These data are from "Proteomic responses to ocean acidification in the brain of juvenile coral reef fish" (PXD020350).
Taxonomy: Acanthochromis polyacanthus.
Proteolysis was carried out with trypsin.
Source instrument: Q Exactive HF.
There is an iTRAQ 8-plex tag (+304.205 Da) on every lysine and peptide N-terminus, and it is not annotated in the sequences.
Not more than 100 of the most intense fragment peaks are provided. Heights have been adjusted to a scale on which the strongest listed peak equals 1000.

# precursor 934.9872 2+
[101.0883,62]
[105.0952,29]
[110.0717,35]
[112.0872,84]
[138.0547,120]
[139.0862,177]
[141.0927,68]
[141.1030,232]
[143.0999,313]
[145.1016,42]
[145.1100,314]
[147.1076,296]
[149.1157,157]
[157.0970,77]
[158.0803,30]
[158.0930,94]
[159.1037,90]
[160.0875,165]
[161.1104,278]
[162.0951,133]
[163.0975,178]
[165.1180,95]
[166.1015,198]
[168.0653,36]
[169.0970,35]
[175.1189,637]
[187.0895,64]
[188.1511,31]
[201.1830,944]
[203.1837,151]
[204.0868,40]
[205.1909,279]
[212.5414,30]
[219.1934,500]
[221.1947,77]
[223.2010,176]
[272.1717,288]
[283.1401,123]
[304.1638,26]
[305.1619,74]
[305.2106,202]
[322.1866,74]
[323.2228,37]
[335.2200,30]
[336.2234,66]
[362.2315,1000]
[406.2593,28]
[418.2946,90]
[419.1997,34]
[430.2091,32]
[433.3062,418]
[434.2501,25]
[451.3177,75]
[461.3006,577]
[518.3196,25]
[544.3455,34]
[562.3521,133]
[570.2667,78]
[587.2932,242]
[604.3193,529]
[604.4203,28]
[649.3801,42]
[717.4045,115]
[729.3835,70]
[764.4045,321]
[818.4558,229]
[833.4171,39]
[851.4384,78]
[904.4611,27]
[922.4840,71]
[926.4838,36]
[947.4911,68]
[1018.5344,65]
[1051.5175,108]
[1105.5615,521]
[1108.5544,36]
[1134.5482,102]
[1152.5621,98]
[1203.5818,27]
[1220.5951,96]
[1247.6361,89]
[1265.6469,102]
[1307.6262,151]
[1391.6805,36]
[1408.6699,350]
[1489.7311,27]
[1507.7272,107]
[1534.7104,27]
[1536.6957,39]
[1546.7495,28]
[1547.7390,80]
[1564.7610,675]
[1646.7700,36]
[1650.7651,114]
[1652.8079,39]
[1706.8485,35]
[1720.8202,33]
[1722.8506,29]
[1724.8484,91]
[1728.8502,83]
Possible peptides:
  GVTSDSAETLPANFR (0.99)
Modifications: only the fixed ones
Formula: C73[13C]7H129N22[15N]O28
Monoisotopic mass: 1867.9583 Da
Share of listed intensity explained: 50%
Bonds covered: 12 of 14
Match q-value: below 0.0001
Residues whose order the peaks leave open: P11-N13
Peak annotations:
175.1189,y1
322.1866,y2
604.3193,y5
717.4045,y6
818.4558,y7
947.4911,y8
1018.5344,y9
1105.5615,y10
1220.5951,y11
1307.6262,y12
1408.6699,y13
1507.7272,y14
362.2315,b1
461.3006,b2
562.3521,b3
649.3801,b4
764.4045,b5
851.4384,b6
922.4840,b7
1051.5175,b8
1152.5621,b9
1265.6469,b10
158.0930,y1-NH3
305.1619,y2-NH3
419.1997,y3-NH3
587.2932,y5-NH3
1489.7311,y14-H2O
544.3455,b3-H2O
833.4171,b6-H2O
904.4611,b7-H2O
1134.5482,b9-H2O
1247.6361,b10-H2O
433.3062,a2
926.4838,precursor-NH3 2+
141.1030,int(PA-CO)
169.0970,int(PA)
283.1401,int(PAN)
430.2091,int(PANF)
112.0872,immonium R-NH3
305.2106,cleaved tag